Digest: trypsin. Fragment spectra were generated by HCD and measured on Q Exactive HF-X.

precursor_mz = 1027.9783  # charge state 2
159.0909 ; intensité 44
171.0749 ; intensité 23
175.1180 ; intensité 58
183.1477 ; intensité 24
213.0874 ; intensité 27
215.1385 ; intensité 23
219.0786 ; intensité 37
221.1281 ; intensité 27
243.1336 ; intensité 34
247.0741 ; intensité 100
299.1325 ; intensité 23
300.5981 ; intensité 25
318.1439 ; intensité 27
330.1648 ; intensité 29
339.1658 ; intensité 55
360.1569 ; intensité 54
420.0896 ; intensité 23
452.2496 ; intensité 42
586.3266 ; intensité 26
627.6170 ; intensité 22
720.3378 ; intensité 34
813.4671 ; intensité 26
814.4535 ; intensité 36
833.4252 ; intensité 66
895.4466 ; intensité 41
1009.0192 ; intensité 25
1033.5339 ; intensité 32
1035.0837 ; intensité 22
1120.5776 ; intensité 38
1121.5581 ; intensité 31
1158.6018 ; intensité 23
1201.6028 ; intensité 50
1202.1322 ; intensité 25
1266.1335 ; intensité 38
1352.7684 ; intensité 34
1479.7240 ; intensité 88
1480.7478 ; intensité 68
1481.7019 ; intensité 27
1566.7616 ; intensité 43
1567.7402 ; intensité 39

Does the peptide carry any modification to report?
Modifications to report: none.

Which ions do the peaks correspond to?
175.1180 (y(1) +R) | 720.3378 (y(6)) | 833.4252 (y(7) +L) | 1033.5339 (y(9) +TV) | 1120.5776 (y(10) +S) | 1479.7240 (y(13) +PDF) | 1566.7616 (y(14) +S) | 247.0741 (b(2) +DM) | 360.1569 (b(3) +L) | 219.0786 (a(2)) | 318.1439 (internal-TCL) | 330.1648 (internal-LES)

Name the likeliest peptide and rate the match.
DMLESPDFSTVLNTCLNR
Reliability: 99%
Close rivals: nothing close